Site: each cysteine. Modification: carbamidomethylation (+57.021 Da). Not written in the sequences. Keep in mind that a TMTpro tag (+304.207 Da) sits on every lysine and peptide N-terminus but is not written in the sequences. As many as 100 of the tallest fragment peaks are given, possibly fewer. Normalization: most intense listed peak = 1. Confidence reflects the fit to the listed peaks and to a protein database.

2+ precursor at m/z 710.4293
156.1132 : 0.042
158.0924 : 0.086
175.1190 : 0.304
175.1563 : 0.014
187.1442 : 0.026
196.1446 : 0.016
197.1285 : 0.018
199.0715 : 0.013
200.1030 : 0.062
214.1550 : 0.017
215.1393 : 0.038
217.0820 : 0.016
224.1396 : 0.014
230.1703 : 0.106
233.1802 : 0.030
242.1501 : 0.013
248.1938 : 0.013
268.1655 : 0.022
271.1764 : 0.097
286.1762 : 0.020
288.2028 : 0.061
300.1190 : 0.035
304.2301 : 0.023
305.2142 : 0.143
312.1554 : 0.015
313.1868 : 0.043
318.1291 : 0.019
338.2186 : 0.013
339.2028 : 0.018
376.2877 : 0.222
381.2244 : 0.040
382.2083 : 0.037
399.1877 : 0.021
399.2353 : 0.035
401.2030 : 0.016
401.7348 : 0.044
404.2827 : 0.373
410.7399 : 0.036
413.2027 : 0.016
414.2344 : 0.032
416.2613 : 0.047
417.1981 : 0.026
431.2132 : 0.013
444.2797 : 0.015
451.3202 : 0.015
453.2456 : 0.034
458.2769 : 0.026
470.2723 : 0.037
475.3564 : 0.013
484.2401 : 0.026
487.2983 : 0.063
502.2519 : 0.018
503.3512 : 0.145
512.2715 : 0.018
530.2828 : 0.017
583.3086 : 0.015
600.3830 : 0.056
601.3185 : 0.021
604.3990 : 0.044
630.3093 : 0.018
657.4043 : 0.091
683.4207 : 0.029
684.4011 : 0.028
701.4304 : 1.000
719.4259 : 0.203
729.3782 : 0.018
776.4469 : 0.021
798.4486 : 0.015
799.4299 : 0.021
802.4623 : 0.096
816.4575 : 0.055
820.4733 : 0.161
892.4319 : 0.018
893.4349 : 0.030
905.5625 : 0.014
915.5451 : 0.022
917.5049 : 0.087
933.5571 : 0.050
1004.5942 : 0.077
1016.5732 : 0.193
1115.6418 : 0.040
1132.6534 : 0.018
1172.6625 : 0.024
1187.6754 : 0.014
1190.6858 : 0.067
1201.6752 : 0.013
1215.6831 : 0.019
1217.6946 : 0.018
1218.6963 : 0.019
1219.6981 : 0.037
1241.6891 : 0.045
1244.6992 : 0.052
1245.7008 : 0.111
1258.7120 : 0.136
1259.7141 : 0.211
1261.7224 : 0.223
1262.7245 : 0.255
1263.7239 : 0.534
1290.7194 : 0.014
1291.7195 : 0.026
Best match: VVTDTLAQIR (confidence 99%)
Modifications: only the fixed ones
Formula: C56[13C]7H111N15[15N]2O19
Calculated mass: 1418.8418 Da
Mass error: +1.6 ppm
Matched intensity: 61%
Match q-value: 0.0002
Protein match: SRC kinase signaling inhibitor 1 (Srcin1, Q9QXY2)
Neutral mass: 1418.844 Da
Labelled peaks: 175.1190 -> y1, 288.2028 -> y2, 416.2613 -> y3, 487.2983 -> y4, 600.3830 -> y5, 701.4304 -> y6, 816.4575 -> y7, 917.5049 -> y8, 1016.5732 -> y9, 404.2827 -> b1, 503.3512 -> b2, 604.3990 -> b3, 719.4259 -> b4, 820.4733 -> b5, 933.5571 -> b6, 1004.5942 -> b7, 1132.6534 -> b8, 158.0924 -> y1-NH3, 271.1764 -> y2-NH3, 399.2353 -> y3-NH3, 470.2723 -> y4-NH3, 683.4207 -> y6-H2O, 684.4011 -> y6-NH3, 798.4486 -> y7-H2O, 799.4299 -> y7-NH3, 802.4623 -> b5-H2O, 915.5451 -> b6-H2O, 376.2877 -> a1, 475.3564 -> a2, 905.5625 -> a6, 187.1442 -> int. TL-CO, 197.1285 -> int. TL-H2O, 199.0715 -> int. TD-H2O, 200.1030 -> int. AQ, 214.1550 -> int. QI-CO, 215.1393 -> int. TL, 217.0820 -> int. TD, 242.1501 -> int. QI, 268.1655 -> int. TLA-H2O, 286.1762 -> int. TLA, 300.1190 -> int. TDT-H2O, 313.1868 -> int. LAQ, 318.1291 -> int. TDT, 401.2030 -> int. DTLA, 414.2344 -> int. TLAQ, 417.1981 -> int. VTDT, 431.2132 -> int. TDTL, 305.2142 -> cleaved tag

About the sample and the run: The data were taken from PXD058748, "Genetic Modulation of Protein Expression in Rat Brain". The sample was sourced from Rattus norvegicus. Conditions of this sample: material: whole brain. The protein sample was treated with trypsin for digestion. Precursors were fragmented using HCD; instrument: Orbitrap Fusion.